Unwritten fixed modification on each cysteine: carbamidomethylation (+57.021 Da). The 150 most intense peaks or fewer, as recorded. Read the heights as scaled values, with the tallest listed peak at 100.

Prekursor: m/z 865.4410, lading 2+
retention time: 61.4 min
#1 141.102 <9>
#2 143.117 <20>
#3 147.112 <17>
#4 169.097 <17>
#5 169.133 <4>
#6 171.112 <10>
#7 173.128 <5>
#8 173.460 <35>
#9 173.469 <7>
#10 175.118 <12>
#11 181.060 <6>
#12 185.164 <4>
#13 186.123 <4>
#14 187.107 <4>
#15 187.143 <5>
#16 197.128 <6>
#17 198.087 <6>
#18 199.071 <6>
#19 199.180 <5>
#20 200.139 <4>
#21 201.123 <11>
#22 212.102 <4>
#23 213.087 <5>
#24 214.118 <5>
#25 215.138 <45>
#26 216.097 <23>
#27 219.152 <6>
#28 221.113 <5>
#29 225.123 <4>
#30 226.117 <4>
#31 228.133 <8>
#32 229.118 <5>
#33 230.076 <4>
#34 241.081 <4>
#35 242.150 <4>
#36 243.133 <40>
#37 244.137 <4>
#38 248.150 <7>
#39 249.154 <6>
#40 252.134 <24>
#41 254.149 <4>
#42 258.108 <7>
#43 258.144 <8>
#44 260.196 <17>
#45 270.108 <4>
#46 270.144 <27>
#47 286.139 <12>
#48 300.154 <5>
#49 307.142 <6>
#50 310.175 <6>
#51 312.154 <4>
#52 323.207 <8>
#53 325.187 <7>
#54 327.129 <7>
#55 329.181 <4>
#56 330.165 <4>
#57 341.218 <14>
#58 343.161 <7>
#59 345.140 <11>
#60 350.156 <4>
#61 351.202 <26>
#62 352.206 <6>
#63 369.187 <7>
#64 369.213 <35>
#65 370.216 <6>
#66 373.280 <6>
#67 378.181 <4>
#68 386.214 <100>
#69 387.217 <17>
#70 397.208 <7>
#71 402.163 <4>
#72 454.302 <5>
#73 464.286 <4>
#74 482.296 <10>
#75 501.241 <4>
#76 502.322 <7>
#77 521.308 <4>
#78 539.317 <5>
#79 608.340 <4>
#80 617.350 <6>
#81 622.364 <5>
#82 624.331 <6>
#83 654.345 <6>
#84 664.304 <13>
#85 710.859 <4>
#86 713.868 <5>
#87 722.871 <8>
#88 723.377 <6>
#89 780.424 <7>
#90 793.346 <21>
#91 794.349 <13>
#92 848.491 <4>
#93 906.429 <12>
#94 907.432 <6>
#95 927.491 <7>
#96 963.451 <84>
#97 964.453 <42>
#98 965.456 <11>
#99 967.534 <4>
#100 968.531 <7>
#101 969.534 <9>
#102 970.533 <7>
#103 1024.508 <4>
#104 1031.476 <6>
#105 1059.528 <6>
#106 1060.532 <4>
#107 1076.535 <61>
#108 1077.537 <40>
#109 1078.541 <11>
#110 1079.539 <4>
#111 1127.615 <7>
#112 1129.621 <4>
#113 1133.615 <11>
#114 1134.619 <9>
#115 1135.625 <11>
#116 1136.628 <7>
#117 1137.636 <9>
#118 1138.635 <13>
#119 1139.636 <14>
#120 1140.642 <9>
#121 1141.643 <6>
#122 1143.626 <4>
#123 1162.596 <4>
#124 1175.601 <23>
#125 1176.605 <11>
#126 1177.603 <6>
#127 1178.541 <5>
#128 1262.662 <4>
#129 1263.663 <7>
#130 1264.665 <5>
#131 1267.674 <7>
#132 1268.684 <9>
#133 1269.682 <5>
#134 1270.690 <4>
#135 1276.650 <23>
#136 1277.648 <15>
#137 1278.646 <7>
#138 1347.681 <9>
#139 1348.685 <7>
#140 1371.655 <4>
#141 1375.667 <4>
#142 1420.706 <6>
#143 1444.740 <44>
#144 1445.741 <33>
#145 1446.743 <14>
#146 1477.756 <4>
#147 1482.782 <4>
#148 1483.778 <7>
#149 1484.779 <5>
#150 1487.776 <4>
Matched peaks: y1 = 175.118, int. PAT-H2O = 252.134, a3 = 258.144, int. PAT = 270.144, b3 = 286.139, int. GIE = 300.154, int. DPN = 327.129, y3-NH3 = 369.187, int. PATV = 369.213, int. PATV M+1 = 370.216, y3 = 386.214, y3 M+1 = 387.217, int. PATVI = 482.296, y4 = 501.241, int. PATVIG = 539.317, b7 = 654.345, y5 = 664.304, y13-H2O 2+ = 713.868, y13 2+ = 722.871, y13 2+ M+1 = 723.377, y6 = 793.346, y6 M+1 = 794.349, y7 = 906.429, y7 M+1 = 907.432, y8 = 963.451, y8 M+1 = 964.453, y8 M+2 = 965.456, y9 = 1076.535, y9 M+1 = 1077.537, y9 M+2 = 1078.541, y9 M+3 = 1079.539, y10 = 1175.601, y10 M+1 = 1176.605, y10 M+2 = 1177.603, y11 = 1276.650, y11 M+1 = 1277.648, y11 M+2 = 1278.646, y12 = 1347.681, y12 M+1 = 1348.685, y13 = 1444.740, y13 M+1 = 1445.741, y13 M+2 = 1446.743
Plausible peptides:
1. DGIPATVIGIEYDPNR [99%]
Elemental formula: C76H120N20O26
Mass error: -0.5 ppm
Backbone bonds with an ion: 12 of 15
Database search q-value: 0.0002
Observed mass: 1728.867 Da
Order not fixed by the main ion series: D1-I3, P14-N15

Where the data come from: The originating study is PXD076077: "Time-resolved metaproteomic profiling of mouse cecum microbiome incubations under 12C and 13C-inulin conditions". The proteins had been digested by trypsin. The peptide ions were fragmented by HCD; the mass spectrometer was Orbitrap Fusion.